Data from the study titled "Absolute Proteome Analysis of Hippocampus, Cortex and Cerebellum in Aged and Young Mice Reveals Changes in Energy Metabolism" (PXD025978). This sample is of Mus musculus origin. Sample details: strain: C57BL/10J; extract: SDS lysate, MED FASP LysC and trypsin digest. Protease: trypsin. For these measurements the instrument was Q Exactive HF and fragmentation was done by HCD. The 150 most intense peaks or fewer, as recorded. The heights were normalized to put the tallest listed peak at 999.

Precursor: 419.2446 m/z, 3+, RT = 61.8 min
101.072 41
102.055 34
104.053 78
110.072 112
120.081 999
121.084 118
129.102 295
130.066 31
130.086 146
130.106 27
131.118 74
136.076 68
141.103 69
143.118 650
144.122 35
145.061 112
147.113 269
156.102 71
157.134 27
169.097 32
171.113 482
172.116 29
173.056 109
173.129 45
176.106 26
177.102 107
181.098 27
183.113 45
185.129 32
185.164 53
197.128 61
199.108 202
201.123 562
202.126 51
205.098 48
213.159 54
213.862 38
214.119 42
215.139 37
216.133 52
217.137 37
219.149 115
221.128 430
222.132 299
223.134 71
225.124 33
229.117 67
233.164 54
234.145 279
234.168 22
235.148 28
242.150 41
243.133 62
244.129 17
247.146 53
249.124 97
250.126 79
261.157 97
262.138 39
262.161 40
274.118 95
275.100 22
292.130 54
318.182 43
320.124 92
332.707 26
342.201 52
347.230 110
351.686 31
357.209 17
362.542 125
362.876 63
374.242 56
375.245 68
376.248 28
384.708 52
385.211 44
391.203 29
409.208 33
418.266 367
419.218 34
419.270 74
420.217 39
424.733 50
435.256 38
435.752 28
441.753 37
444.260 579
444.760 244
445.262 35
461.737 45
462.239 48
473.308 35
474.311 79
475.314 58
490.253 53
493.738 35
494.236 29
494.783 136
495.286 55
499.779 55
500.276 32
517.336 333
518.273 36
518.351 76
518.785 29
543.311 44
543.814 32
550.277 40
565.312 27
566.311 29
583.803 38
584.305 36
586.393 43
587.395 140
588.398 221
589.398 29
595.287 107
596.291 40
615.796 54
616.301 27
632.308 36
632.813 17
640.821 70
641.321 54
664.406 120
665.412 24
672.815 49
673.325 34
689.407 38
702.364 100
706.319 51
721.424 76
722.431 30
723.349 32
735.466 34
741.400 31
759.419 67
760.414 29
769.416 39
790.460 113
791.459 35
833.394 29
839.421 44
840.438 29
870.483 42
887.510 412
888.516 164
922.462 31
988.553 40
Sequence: GLPTPTVRWTK [99%]
Mods: none
Elemental formula: C58H94N16O15
Backbone bonds with an ion: 6 of 10
Taxon: Mus musculus
Observed mass: 1254.712 Da
Fragment matches: y1 at 147.11; y5 at 689.41; y6 at 790.46; y7 at 887.51; y7^2 at 444.26; y8 at 988.55; y8^2 at 494.78; y9^2 at 543.31; y9^3 at 362.54; b2 at 171.11; y1-H2O at 129.10; y1-NH3 at 130.09; y7-NH3 at 870.48; y7-H2O^2 at 435.26; a2 at 143.12; int. PTVRWT at 741.40; y1-H2O+i at 130.11; a2+i at 144.12; b2+i at 172.12; y9^3+i at 362.88; y7^2+i at 444.76; y7^2+2i at 445.26; y8^2+i at 495.29; y9^2+i at 543.81; y6+i at 791.46; y7+i at 888.52